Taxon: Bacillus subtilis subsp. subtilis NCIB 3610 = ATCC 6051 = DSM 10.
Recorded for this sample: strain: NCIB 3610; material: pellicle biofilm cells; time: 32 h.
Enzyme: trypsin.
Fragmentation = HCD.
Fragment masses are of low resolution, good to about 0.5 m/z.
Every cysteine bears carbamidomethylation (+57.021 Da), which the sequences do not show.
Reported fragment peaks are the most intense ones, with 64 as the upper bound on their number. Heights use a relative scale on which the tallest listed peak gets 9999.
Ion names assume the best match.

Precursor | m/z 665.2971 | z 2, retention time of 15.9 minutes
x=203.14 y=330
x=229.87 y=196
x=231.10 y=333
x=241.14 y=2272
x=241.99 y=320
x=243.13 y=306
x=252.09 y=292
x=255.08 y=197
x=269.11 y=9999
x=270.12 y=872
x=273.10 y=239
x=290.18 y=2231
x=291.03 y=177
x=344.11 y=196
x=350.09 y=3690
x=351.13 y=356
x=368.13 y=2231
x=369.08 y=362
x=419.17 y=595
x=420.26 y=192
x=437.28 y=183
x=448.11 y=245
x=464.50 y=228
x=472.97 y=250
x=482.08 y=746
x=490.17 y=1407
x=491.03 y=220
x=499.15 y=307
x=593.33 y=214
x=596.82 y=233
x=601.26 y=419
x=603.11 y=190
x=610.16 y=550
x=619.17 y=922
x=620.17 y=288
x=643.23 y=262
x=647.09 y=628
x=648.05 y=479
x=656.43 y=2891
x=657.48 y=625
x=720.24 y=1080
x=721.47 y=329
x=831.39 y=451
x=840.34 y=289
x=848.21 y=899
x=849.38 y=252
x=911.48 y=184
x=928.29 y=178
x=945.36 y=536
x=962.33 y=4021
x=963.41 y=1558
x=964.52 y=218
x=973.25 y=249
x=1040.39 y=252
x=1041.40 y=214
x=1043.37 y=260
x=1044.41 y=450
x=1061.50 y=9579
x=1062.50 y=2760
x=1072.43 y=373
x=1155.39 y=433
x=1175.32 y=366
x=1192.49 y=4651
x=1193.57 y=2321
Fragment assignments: {"y2 +DR": 290.18, "y3 +E": 419.17, "y4 +A": 490.17, "y5 +E": 619.17, "y6 +T": 720.24, "y7 +Q": 848.21, "y8 +N": 962.33, "y9 +V": 1061.50, "y10 +M": 1192.49, "y10(2+)": 596.82, "b2 +HM": 269.11, "b3 +V": 368.13, "b4 +N": 482.08, "b5 +Q": 610.16, "b7 +TE": 840.34, "b9 +AE": 1040.39, "b10 +D": 1155.39, "y2-17": 273.10, "y5-18": 601.26, "y7-17": 831.39, "y8-17": 945.36, "y9-18": 1043.37, "y9-17": 1044.41, "b3-18": 350.09, "b5-17": 593.33, "a2": 241.14, "p-18(2+)": 656.43, "b3 isotope": 369.08, "y3 isotope": 420.26, "y4 isotope": 491.03, "y5 isotope": 620.17, "y7 isotope": 849.38, "y8 isotope": 963.41, "y9 isotope": 1062.50, "y10 isotope": 1193.57}
Assignment: HMVNQTEAEDR
P(correct): 0.99
Close rivals: -
Modified residues: none | Formula: C52H84N18O21S | Monoisotopic mass: 1328.5779 Da | Error: +1.3 ppm | Intensity explained: 87% | Bond coverage: 10 of 10 | Protein's organism: Bacillus subtilis